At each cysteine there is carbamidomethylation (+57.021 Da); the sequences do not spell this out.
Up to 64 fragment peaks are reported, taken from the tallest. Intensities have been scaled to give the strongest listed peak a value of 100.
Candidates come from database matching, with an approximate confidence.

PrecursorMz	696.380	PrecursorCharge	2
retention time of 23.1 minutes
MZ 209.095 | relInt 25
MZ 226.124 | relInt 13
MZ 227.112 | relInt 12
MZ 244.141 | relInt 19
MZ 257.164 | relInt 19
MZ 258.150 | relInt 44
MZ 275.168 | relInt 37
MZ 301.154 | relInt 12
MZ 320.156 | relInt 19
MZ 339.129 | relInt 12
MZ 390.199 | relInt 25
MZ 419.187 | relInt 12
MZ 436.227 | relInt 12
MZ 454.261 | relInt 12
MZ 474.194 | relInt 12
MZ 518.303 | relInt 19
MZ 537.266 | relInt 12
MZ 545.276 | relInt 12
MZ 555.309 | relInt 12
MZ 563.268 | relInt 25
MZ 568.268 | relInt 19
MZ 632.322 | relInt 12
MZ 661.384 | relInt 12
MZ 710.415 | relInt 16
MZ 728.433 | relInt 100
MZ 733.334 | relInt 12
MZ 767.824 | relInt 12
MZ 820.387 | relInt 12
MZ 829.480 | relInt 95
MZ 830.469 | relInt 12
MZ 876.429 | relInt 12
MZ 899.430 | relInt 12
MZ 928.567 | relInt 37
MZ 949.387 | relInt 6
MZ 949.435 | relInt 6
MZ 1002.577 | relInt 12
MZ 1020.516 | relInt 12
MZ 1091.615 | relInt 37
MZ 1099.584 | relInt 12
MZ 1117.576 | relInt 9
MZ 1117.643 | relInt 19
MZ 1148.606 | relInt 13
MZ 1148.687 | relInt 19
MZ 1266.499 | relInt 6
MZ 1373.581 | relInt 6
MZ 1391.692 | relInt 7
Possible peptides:
- DKGYVTPIKDQK | 99%
PTMs: none
Molecular formula: C62H102N16O20
Calculated monoisotopic mass: 1390.7456 Da
Explained intensity: 45%
Cleavages seen: 6 of 11
Observed mass: 1390.745 Da
Order not fixed by the main ion series: D1-G3, Y4-V5, P7-I8, Q11-K12
Peaks accounted for:
728.433	y6+
829.480	y7+
275.168	y2+
1091.615	y9+
390.199	y3+
257.164	y2-H2O+
518.303	y4+
710.415	y6-H2O+
301.154	b3+
545.276	b5-H2O+
1002.577	b9+
1099.584	b10-H2O+
1117.576	b10+

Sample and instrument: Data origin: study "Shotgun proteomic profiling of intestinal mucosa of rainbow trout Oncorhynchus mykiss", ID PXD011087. Sampled organism(s): Oncorhynchus mykiss. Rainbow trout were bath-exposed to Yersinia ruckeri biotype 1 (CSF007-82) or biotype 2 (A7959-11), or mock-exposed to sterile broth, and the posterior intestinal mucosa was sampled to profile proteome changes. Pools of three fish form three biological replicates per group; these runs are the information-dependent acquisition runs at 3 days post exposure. Experimental condition: material: posterior intestinal mucosa; treatment: Yersinia ruckeri biotype 1 (CSF007-82) bath exposure; time: 3 days post exposure; extract: FASP tryptic digest. Protease used: trypsin. Acquired on TripleTOF 5600.